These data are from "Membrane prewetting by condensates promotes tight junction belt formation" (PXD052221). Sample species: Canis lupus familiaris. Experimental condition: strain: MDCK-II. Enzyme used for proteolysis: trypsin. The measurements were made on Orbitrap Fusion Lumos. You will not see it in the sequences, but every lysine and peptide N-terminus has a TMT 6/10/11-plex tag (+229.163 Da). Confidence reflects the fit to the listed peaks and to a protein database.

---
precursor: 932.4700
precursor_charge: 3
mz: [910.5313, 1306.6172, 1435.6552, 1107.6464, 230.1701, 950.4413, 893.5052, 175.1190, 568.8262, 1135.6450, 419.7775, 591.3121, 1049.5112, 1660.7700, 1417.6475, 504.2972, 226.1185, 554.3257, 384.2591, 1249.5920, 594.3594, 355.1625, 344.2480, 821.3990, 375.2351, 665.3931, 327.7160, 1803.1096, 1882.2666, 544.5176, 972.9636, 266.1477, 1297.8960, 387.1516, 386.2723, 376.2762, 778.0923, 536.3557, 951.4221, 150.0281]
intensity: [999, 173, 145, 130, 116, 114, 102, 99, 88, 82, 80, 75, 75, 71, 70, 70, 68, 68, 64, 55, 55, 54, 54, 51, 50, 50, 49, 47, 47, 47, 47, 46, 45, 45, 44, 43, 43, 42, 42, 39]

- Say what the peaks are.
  {"y_1": 175.1190, "internal PQ": 226.1185, "cleaved tag": 230.1701, "internal PQE": 355.1625, "y_3": 375.2351, "b_1": 386.2723, "internal EGAE": 387.1516, "b_8²⁺": 504.2972, "y_5": 591.3121, "b_4-NH3": 594.3594, "b_5-NH3": 665.3931, "y_7": 821.3990, "b_7-NH3": 893.5052, "b_7": 910.5313, "y_8": 950.4413, "y_9": 1049.5112, "a_9": 1107.6464, "b_9": 1135.6450, "y_11": 1249.5920, "y_12": 1306.6172, "y_13-H2O": 1417.6475, "y_13": 1435.6552, "y_15": 1660.7700}

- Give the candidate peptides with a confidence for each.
  RPGAALDPQPQEGAEVETESELSR
Confidence in the match: 99%

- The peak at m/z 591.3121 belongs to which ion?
  What appears at m/z 591.3121 is y_5, namely the last 5 residues (SELSR), charge 1+.

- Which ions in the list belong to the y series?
  y1, y3, y5, y7, y8, y9, y11, y12, y13 and y15.